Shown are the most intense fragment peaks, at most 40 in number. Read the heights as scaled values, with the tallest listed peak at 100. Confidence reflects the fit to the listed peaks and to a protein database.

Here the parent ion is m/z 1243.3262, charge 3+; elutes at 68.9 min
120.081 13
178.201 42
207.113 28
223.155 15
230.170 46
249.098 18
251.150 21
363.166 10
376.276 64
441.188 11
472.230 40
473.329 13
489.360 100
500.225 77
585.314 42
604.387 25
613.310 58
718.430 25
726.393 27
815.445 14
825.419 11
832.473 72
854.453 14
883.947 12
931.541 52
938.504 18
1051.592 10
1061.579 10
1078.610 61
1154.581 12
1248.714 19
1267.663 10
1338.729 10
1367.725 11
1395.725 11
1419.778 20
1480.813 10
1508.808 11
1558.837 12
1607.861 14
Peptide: SFQHLLQTLNRPDSELQLSTGNGLFVNNDLK(+229.16) 0.99
Modified residues: a TMT 6/10/11-plex tag on K31
Chemical formula: C161[13C]4H264N45[15N]O52
Monoisotopic mass: 3726.9532 Da
Precursor error: +1.0 ppm
Cleavages seen: 17 of 30
Peak identities: 120.081 is immonium F | 207.113 is a2 | 223.155 is int. HL-CO | 230.170 is intact tag | 251.150 is int. HL | 363.166 is b3 | 376.276 is y1 | 472.230 is a4 | 489.360 is y2 | 500.225 is b4 | 585.314 is a5 | 604.387 is y3 | 613.310 is b5 | 718.430 is y4 | 726.393 is b6 | 815.445 is y5-NH3 | 832.473 is y5 | 854.453 is b7 | 883.947 is b15++ | 931.541 is y6 | 1061.579 is y7-NH3 | 1078.610 is y7 | 1248.714 is y9 | 1338.729 is b11 | 1419.778 is y11 | 1607.861 is y13

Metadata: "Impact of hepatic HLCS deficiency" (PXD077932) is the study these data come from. In terms of species, the sample is from Mus musculus. The sample: run type: fraction series; material: liver; genotype: Hlcs floxed; time: 24 h fasted; tmt mix: eGFP-injected control and iCre-injected Hlcs liver knockout; fraction: 8. The sample was digested using trypsin. MS2 spectra: HCD, acquired on Orbitrap Fusion Lumos.